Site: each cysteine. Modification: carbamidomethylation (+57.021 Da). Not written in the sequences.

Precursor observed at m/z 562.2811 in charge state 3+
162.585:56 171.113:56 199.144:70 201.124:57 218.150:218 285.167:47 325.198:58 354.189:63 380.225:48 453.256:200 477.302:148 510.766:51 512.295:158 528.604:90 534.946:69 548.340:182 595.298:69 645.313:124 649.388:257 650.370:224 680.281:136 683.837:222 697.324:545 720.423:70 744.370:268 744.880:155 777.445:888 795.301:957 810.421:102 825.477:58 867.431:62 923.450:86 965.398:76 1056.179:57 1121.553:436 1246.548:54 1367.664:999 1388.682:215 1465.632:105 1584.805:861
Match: RQS(+79.97)VEDIGATATTKK (firm, 99%)
Calculated mass: 1683.8193 Da
Error: +1.3 ppm
Cleavages seen: 8 of 14
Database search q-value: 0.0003
Observed mass: 1683.821 Da
Ion assignments: 171.113 (internal IG), 285.167 (b2), 325.198 (y6++), 354.189 (b3-H3PO4), 380.225 (y8-H2O++), 453.256 (b4-H3PO4), 477.302 (y4), 548.340 (y5), 649.388 (y6), 680.281 (b5), 697.324 (b6-H3PO4), 720.423 (y7), 777.445 (y8), 795.301 (b6), 867.431 (b8-H3PO4), 965.398 (b8)

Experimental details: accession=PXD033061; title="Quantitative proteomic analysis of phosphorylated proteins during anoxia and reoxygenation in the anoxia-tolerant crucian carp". Sample species: Carassius carassius. Experimental condition: material: brain; extract: phosphopeptides (TiO2 enrichment). Protease used: trypsin. Which instrument? Q Exactive.